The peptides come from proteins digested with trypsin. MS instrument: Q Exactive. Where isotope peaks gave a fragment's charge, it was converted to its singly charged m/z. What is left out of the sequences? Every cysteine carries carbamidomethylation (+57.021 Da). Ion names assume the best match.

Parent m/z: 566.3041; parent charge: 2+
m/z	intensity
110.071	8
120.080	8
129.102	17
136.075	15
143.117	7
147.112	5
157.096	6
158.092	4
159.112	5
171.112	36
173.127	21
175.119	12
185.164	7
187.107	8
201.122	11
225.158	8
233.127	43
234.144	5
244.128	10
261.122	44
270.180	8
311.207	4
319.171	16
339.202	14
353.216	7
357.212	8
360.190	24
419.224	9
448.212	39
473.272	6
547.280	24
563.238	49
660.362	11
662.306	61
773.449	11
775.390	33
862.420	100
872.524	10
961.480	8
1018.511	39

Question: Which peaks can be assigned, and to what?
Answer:
129.10  int(GV-CO)
143.12  a2
157.10  int(GV)
158.09  y1-NH3
159.11  int(VS-CO)
171.11  b2
173.13  int(SL-CO)
175.12  y1
187.11  int(VS)
201.12  int(SL)
244.13  int(GVS)
270.18  b3
319.17  y3
339.20  b4-H2O
357.21  b4
448.21  y4
563.24  y5
662.31  y6
775.39  y7
862.42  y8
1018.51  y10

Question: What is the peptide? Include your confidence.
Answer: IGVSLVDESGR
Match confidence: 99%
Competing matches: none found

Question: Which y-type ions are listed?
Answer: y1, y3, y4, y5, y6, y7, y8 and y10.